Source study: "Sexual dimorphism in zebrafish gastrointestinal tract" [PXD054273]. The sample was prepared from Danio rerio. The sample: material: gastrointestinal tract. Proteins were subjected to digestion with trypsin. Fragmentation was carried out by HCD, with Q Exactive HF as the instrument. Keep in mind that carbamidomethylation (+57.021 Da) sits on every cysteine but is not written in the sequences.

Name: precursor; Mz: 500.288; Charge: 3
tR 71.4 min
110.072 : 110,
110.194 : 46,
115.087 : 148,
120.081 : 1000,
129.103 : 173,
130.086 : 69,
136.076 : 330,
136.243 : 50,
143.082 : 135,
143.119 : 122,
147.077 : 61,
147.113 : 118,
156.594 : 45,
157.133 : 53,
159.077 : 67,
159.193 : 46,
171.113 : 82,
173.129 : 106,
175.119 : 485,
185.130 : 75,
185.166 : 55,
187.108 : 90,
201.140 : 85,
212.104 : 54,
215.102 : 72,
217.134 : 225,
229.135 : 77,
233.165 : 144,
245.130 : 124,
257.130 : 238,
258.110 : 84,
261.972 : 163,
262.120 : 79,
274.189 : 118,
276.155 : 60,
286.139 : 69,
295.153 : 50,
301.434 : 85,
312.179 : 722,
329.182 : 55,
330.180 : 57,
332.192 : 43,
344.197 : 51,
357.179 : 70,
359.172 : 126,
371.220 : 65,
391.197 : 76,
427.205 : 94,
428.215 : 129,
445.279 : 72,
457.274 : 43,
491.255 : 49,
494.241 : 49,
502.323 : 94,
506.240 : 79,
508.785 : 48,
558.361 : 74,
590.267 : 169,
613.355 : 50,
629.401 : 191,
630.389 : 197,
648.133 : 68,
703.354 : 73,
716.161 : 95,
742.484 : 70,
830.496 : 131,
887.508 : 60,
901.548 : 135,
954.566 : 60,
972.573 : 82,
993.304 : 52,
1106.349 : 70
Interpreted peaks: y1 +K = 147.113, y2 +E = 276.155, y4 +LL = 502.323, y5 +Q = 630.389, y7 +TV = 830.496, y8 +A = 901.548, y9 +A = 972.573, b2 +AA = 143.082, b3 +D = 258.110, b4 +V = 357.179, b5 +A = 428.215, y1-H2O = 129.103, y1-NH3 = 130.086, y5-NH3 = 613.355, y9-H2O = 954.566, a2 = 115.087, a4 = 329.182
Likeliest peptide: AADVAVAATVQLLEK [0.99]
Theoretical neutral mass: 1497.8403 Da | Bond coverage: 11 of 14 | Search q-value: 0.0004 | Protein: von Willebrand factor A domain-containing protein 7 isoform X1 (LOC100535144, A0A8M1REV5) | Taxon: Danio rerio | Precursor neutral mass: 1497.842 Da